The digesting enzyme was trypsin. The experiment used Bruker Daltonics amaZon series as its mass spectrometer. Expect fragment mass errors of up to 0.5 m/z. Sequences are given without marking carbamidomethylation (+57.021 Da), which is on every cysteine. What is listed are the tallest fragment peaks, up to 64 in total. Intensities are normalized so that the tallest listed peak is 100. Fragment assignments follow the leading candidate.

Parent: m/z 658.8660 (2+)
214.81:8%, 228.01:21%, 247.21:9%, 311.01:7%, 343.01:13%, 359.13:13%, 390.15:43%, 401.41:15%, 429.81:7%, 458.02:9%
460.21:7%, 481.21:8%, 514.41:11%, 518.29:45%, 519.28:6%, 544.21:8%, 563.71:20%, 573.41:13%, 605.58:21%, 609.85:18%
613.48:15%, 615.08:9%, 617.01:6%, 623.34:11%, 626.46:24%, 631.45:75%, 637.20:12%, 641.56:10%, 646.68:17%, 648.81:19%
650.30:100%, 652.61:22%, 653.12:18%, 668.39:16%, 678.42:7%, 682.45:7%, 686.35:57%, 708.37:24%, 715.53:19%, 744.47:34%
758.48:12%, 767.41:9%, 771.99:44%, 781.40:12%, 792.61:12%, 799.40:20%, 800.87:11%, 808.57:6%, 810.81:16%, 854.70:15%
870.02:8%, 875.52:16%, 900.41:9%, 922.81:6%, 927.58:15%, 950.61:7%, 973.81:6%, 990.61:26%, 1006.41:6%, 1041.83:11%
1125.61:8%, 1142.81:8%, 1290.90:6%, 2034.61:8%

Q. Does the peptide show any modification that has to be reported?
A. None to report.

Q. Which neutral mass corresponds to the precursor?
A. Evaluating 2 × (m/z − 1.00728) gives 1315.717 Da.

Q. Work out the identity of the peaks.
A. 228.01 (b_2) | 390.15 (y_3) | 518.29 (y_4) | 519.28 (y_4 13C) | 573.41 (b_5) | 613.48 (y_5-H2O) | 631.45 (y_5) | 650.30 (p-H2O^2) | 668.39 (b_6-H2O) | 686.35 (b_6) | 744.47 (y_6) | 781.40 (b_7-H2O) | 799.40 (b_7) | 875.52 (y_7) | 927.58 (b_8) | 990.61 (y_8) | 1125.61 (b_10-NH3) | 1142.81 (b_10)

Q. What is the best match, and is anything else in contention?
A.
- INVDMIIQNTR [99%]

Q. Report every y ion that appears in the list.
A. y3, y4, y5, y6, y7 and y8.

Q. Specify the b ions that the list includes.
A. b2, b5, b6, b7, b8 and b10.

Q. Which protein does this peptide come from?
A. Aspartokinase (lysC, A0A975GLU2), residues 288 to 298.

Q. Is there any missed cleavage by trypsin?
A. Zero.